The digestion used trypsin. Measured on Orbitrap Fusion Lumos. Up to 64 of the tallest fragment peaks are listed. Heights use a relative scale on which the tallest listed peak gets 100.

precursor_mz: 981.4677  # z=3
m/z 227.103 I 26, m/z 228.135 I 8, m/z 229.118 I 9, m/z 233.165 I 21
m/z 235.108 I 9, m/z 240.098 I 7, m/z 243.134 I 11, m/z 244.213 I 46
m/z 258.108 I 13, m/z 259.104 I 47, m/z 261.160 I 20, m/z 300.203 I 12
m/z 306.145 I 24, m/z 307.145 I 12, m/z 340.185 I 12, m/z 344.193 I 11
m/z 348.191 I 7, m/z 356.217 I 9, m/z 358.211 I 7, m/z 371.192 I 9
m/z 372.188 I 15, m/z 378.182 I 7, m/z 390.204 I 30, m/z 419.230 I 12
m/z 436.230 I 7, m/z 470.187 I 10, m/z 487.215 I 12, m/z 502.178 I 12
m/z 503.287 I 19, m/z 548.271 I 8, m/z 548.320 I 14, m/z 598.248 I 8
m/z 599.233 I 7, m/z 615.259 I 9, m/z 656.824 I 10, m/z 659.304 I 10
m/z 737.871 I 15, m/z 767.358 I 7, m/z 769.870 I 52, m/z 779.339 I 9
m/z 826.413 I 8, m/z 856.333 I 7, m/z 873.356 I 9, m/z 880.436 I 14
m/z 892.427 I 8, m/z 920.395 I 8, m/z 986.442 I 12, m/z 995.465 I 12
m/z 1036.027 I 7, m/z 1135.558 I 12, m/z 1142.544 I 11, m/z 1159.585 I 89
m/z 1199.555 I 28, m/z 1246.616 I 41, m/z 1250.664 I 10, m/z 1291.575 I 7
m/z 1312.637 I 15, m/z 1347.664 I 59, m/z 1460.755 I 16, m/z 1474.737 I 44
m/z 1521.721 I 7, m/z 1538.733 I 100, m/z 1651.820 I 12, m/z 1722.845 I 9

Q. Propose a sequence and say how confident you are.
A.
1) SGNLDEQEIYAALPELGFDLNM[Oxidation]KAC[Carbamidomethyl]K: 0.99

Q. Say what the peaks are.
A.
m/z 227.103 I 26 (unassigned), m/z 228.135 I 8 (unassigned), m/z 229.118 I 9 (unassigned), m/z 233.165 I 21 (unassigned)
m/z 235.108 I 9 (unassigned), m/z 240.098 I 7 (unassigned), m/z 243.134 I 11 (unassigned), m/z 244.213 I 46 (unassigned)
m/z 258.108 I 13 (unassigned), m/z 259.104 I 47 (b3+), m/z 261.160 I 20 (unassigned), m/z 300.203 I 12 (unassigned)
m/z 306.145 I 24 (int(YAA)), m/z 307.145 I 12 (y2+), m/z 340.185 I 12 (int(LPE)), m/z 344.193 I 11 (a4+)
m/z 348.191 I 7 (int(IYA)), m/z 356.217 I 9 (unassigned), m/z 358.211 I 7 (unassigned), m/z 371.192 I 9 (int(QEI))
m/z 372.188 I 15 (b4+), m/z 378.182 I 7 (y3+), m/z 390.204 I 30 (unassigned), m/z 419.230 I 12 (int(IYAA))
m/z 436.230 I 7 (unassigned), m/z 470.187 I 10 (b5-NH3+), m/z 487.215 I 12 (b5+), m/z 502.178 I 12 (int(DEQE))
m/z 503.287 I 19 (unassigned), m/z 548.271 I 8 (unassigned), m/z 548.320 I 14 (unassigned), m/z 598.248 I 8 (b6-H2O+)
m/z 599.233 I 7 (b6-NH3+), m/z 615.259 I 9 (unassigned), m/z 656.824 I 10 (y11++), m/z 659.304 I 10 (int(PELGFD))
m/z 737.871 I 15 (y13-CH4SO++), m/z 767.358 I 7 (y6+), m/z 769.870 I 52 (y13++), m/z 779.339 I 9 (unassigned)
m/z 826.413 I 8 (y14++), m/z 856.333 I 7 (b8-NH3+), m/z 873.356 I 9 (b8+), m/z 880.436 I 14 (y7+)
m/z 892.427 I 8 (unassigned), m/z 920.395 I 8 (unassigned), m/z 986.442 I 12 (b9+), m/z 995.465 I 12 (y8+)
m/z 1036.027 I 7 (unassigned), m/z 1135.558 I 12 (y10-CH4SO+), m/z 1142.544 I 11 (y9+), m/z 1159.585 I 89 (unassigned)
m/z 1199.555 I 28 (y10+), m/z 1246.616 I 41 (unassigned), m/z 1250.664 I 10 (unassigned), m/z 1291.575 I 7 (b12+)
m/z 1312.637 I 15 (y11+), m/z 1347.664 I 59 (unassigned), m/z 1460.755 I 16 (unassigned), m/z 1474.737 I 44 (y13-CH4SO+)
m/z 1521.721 I 7 (y13-NH3+), m/z 1538.733 I 100 (y13+), m/z 1651.820 I 12 (y14+), m/z 1722.845 I 9 (y15+)
Likely co-fragmented peptide: FIELLTSPGLINNDFNR (2+, m/z 982.02): 261.160 [b2+], 390.204 [b3+], 436.230 [y3+], 503.287 [b4+], 779.339 [y6+], 892.427 [y7+], 1159.585 [y10+], 1246.616 [y11+], 1347.664 [y12+], 1460.755 [y13+]